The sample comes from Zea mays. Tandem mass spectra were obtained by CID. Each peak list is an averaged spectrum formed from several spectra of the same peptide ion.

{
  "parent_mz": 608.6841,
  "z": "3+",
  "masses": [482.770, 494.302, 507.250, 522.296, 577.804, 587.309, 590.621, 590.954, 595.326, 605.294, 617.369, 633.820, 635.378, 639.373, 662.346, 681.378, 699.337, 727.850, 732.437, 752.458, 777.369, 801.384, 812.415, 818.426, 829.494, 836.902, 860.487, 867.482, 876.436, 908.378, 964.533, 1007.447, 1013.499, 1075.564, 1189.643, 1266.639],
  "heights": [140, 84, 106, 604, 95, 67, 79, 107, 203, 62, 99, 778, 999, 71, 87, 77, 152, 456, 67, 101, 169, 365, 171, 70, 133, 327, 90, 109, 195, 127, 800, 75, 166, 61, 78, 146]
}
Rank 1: HLSLAIPQPDLLELHK (90%)
Modified residues: none | Calculated monoisotopic mass: 1823.0305 Da | Backbone bonds with an ion: 7 of 15 | Stretches of unproven order: H1-A5, L12-K16
Peak identities:
| m/z | ion |
|---|---|
| 639.373 | y5 |
| 752.458 | y6 +L |
| 867.482 | y7 +D |
| 964.533 | y8 +P |
| 482.770 | y8++ |
| 1189.643 | y10 +PQ |
| 595.326 | y10++ |
| 522.296 | b5 |
| 635.378 | b6 +I |
| 732.437 | b7 +P |
| 860.487 | b8 +Q |
| 1075.564 | y9-NH3 |
| 617.369 | b6-H2O |
| 494.302 | a5 |
| 681.378 | internal PDLLEL |